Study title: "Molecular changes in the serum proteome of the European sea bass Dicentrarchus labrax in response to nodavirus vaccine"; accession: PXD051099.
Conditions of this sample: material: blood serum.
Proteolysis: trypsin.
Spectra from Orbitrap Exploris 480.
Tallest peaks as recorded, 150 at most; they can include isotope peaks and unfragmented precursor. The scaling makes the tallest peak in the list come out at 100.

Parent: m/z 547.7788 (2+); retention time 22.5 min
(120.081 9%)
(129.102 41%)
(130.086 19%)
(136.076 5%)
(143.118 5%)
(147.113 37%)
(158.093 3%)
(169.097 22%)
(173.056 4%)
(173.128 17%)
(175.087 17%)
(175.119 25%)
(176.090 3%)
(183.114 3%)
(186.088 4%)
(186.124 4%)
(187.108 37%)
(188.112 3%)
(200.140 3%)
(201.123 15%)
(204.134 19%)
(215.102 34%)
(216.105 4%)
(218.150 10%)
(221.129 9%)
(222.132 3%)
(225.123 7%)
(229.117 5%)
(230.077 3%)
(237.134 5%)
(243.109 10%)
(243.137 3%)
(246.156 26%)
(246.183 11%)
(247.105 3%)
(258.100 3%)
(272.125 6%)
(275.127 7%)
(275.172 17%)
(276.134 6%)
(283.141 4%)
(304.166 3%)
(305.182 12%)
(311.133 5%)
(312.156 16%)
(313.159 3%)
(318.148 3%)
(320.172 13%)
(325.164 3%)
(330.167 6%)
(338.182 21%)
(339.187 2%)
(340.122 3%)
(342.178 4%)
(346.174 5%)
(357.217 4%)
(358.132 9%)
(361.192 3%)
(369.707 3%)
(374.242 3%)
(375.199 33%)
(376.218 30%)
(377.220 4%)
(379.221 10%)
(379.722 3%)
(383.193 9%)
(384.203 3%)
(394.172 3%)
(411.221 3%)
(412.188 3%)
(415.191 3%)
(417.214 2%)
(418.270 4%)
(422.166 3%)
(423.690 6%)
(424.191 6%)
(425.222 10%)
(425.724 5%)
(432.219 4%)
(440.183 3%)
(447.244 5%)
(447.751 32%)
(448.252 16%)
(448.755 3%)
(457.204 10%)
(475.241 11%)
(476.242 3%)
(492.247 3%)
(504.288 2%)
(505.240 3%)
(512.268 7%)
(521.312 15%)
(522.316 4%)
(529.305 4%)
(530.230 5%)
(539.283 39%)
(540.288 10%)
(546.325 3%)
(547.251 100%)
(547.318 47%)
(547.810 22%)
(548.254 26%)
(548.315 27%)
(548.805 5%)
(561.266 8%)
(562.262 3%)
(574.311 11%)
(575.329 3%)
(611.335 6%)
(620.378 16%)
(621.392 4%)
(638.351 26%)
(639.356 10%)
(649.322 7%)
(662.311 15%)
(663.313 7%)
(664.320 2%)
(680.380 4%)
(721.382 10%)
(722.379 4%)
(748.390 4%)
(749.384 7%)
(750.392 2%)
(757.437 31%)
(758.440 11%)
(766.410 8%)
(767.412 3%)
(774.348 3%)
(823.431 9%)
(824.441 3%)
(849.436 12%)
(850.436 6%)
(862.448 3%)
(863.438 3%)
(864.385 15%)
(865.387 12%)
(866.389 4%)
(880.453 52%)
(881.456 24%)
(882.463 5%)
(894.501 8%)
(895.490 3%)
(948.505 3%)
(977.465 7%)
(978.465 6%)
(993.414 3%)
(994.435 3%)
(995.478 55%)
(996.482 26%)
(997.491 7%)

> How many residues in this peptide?
A total of 11 residues.

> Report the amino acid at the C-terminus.
K = lysine.

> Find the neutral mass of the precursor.
1093.543 Da; that is (m/z − 1.00728) times 2.

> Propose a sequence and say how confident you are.
VDGGQVYTAGK
Est. probability: 99%

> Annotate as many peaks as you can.
129.102,y1-H2O
130.086,y1-NH3
136.076,immonium Y
147.113,y1
158.093,GQ-CO internal
173.056,DG internal
186.088,GQ internal
186.124,y2-H2O
187.108,a2
188.112,a2 isotope
204.134,y2
215.102,b2
216.105,b2 isotope
230.077,DGG internal
243.109,GGQ internal
272.125,b3
275.172,y3
311.133,b4-H2O
342.178,GGQV internal
375.199,y7-NH3 2+
376.218,y4
377.220,y4 isotope
432.219,y9-NH3 2+
457.204,b5
492.247,QVYT internal
539.283,y5
540.288,y5 isotope
638.351,y6
639.356,y6 isotope
749.384,y7-NH3
750.392,y7-NH3 isotope
766.410,y7
767.412,y7 isotope
823.431,y8
824.441,y8 isotope
862.448,y9-H2O
880.453,y9
881.456,y9 isotope
882.463,y9 2nd isotope
977.465,y10-H2O
978.465,y10-H2O isotope
995.478,y10
996.482,y10 isotope
997.491,y10 2nd isotope

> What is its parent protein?
Serotransferrin (A0A8C4EL87), residues 425 to 435 (not unique: other genes encoding it, 6).

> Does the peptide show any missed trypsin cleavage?
Zero missed sites.

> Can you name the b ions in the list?
b2, b3 and b5.